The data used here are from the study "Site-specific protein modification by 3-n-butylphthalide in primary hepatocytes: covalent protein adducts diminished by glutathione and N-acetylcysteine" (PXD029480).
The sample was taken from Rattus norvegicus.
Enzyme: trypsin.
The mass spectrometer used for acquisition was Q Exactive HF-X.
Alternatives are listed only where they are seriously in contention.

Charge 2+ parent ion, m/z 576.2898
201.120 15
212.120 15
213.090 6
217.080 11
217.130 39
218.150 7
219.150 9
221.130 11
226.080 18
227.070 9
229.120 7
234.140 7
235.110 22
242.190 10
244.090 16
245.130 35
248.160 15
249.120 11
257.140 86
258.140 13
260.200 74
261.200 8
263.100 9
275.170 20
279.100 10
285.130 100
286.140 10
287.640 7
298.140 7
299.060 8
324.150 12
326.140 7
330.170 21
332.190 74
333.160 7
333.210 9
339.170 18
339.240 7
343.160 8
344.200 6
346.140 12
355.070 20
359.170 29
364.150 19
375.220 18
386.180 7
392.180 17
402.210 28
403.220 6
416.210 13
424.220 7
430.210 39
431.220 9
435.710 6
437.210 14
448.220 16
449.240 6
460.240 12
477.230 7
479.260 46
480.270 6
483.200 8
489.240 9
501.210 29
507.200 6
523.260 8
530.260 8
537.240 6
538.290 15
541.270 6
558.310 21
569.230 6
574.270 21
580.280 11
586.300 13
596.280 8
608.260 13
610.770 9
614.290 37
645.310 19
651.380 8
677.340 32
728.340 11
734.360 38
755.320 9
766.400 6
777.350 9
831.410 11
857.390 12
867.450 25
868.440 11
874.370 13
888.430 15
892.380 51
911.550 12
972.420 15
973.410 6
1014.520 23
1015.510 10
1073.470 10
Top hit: HFTDLYDIK
Est. probability: 99%
Molecular formula: C54H78N12O16; Monoisotopic mass: 1150.5659 Da; Precursor error: -0.7 ppm; Share of listed intensity explained: 34%; Backbone bonds with an ion: 7 of 8; From protein: Clathrin heavy chain 1 (Cltc, P11442); Protein positions: 629-637; Neutral mass: 1150.565 Da; Peptide ends: one end was not made by the enzyme
Explained peaks:
260.200 → y2+ +IK
375.220 → y3+ +D
538.290 → y4+ +Y
651.380 → y5+ +L
766.400 → y6+ +D
867.450 → y7+ +T
1014.520 → y8+ +F
285.130 → b2+ +HF
386.180 → b3+ +T
501.210 → b4+ +D
614.290 → b5+ +L
777.350 → b6+ +Y
892.380 → b7+ +D
483.200 → b4-H2O+
596.280 → b5-H2O+
874.370 → b7-H2O+
257.140 → a2+
586.300 → a5+
346.140 → internal-FTD-H2O
364.150 → internal-FTD
392.180 → internal-DLY